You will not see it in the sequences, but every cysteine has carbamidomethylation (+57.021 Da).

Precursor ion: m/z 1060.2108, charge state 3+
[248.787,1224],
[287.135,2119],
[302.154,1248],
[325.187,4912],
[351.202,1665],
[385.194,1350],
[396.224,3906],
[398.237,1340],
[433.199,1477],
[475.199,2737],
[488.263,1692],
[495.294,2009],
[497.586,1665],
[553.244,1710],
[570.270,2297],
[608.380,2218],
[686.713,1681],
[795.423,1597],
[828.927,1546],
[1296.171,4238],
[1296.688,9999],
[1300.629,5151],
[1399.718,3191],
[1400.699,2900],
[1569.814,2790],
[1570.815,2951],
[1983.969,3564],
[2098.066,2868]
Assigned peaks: 351.202 = y3 +GFK, 488.263 = y4 +H, 1300.629 = y11, 1399.718 = y12 +V, 1569.814 = y14 +GL, 1983.969 = y18, 1296.171 = y24++, 287.135 = b3 +ASQ, 475.199 = b5 +MG, 570.270 = b6-H2O, 302.154 = internal-MGI, 325.187 = internal-IPN, 396.224 = internal-PNLA, 398.237 = internal-NLAV, 495.294 = internal-PNLAV, 608.380 = internal-PNLAVL, 1570.815 = y14 isotope
Call: ASQMGIPNLAVLGELDGLVNAQQLEEHGFK (confidence 90%)
PTMs: none
Formula: C139H224N38O45S
Theoretical neutral mass: 3177.6128 Da
Precursor mass error: -0.7 ppm
Intensity explained: 63%
Cleavages seen: 9 of 29
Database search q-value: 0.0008
Residues the ladder does not order: A1-Q3, M4-G5, P7-L12, G13-D16, G17-L18, N20-E26, G28-K30

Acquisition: Derived from Fusarium graminearum. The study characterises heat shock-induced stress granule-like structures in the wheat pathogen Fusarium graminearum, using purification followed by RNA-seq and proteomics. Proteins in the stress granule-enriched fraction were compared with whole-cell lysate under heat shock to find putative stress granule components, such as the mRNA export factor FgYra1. Sample conditions: extract: stress granule-enriched fraction. The protease used was trypsin. Mass spectrometer: Q Exactive.